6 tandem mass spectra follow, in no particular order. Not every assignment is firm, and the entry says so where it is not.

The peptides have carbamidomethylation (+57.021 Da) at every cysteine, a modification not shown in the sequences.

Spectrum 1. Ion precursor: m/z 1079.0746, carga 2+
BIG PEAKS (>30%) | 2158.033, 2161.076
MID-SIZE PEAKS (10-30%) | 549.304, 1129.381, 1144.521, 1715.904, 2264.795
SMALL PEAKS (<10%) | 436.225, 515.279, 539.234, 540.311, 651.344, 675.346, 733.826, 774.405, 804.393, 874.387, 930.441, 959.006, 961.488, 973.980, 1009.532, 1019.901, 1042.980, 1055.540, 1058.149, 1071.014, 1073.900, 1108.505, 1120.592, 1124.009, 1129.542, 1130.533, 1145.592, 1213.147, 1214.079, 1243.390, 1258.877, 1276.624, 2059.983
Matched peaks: 1055.54 y9, 436.23 b4, 549.30 b5
Candidate: (pyro)-QPQVLSQQLPFIFQSSQAK (prob. 55%)
Observed mass: 2156.135 Da

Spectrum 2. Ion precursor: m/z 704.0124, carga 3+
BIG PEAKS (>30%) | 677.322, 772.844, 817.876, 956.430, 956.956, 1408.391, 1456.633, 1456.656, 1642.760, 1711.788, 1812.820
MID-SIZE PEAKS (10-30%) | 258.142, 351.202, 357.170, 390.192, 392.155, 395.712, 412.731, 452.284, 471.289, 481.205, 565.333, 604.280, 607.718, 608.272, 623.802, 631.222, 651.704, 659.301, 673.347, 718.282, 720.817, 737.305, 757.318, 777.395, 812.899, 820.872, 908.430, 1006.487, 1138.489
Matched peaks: no ion series assigned
Candidate: no confident match
Observed mass: 2109.015 Da

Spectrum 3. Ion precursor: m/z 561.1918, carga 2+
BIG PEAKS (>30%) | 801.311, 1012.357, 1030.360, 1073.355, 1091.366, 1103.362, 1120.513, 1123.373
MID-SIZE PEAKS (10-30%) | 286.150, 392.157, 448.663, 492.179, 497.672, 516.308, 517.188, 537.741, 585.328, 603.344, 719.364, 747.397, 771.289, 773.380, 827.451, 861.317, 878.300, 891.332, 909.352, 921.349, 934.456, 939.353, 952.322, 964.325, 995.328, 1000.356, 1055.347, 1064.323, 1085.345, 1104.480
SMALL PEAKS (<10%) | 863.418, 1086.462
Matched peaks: no ion series assigned
Candidate: no peptide assigned
Observed mass: 1120.369 Da

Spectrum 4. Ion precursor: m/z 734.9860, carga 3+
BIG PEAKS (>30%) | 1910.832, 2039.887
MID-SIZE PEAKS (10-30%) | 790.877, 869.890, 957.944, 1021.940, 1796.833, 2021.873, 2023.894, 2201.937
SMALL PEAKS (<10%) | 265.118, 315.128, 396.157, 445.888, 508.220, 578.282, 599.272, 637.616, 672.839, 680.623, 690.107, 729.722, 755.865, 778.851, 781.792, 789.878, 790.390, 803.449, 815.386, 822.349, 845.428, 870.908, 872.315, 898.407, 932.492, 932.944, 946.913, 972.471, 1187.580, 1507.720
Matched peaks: no ion series assigned
Candidate: unassigned
Observed mass: 2201.936 Da

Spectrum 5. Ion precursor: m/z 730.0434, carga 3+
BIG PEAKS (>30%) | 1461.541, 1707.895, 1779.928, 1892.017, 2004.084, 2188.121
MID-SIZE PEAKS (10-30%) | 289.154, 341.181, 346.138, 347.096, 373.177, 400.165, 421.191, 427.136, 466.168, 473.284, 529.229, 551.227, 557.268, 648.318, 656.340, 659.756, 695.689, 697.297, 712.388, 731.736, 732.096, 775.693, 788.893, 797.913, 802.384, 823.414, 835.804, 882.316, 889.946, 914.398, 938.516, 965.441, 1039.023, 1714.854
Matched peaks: no ion series assigned
Candidate: no peptide assigned
Observed mass: 2187.108 Da

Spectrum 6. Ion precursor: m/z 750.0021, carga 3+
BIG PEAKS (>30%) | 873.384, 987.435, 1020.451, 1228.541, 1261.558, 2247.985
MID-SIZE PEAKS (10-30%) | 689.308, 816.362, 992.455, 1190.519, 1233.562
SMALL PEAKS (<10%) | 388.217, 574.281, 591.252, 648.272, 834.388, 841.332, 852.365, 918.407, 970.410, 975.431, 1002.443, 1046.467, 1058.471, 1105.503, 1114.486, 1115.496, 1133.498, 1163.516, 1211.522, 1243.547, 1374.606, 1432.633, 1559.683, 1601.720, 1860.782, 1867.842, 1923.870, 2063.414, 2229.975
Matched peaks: no ion series assigned
Candidate: unassigned
Observed mass: 2246.984 Da

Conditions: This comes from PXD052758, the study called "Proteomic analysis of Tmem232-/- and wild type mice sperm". Sample source (organism): Mus musculus. Digestion was done with trypsin. The mass spectrometer used for acquisition was timsTOF Pro. Peaks come from MaxQuant's processed lists, in which most multiply charged fragments are given as 1+.